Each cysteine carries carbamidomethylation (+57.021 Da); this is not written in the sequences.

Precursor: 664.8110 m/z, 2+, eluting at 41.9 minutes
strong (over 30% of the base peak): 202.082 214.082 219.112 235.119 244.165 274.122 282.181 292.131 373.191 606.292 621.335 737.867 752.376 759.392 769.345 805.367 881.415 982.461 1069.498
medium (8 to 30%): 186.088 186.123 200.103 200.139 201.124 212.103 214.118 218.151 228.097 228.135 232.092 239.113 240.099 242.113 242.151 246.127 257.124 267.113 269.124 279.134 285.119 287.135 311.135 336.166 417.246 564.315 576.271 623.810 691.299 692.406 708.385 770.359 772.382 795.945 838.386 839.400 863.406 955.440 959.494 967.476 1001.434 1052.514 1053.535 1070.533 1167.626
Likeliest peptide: TGTSTEMGFIER, 99%
Mods: none
Calculated mass: 1327.6078 Da
Intensity explained: 25%
Protein match: Calcium-transporting ATPase (LMXM_04_0010, E9AJY3)
Precursor neutral mass: 1327.607 Da
Stretches of unproven order: T1-T3, I10-R12
Fragment assignments: 242.113 b3-H2O, 287.135 y2-NH3, 417.246 y3, 564.315 y4, 621.335 y5, 752.376 y6, 863.406 y7-H2O, 881.415 y7, 982.461 y8, 1069.498 y9

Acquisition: This sample is of Leishmania mexicana MHOM/GT/2001/U1103 origin. Conditions of this sample: strain: MHOM/GT/2001/U1103 Cas9 T7; material: flagellar skeletons (axonemes) of promastigotes; genotype: parental (Cas9 T7); extract: detergent- and salt-insoluble flagellar skeleton fraction. Proteins were digested with trypsin. Which instrument and fragmentation? Q Exactive and HCD.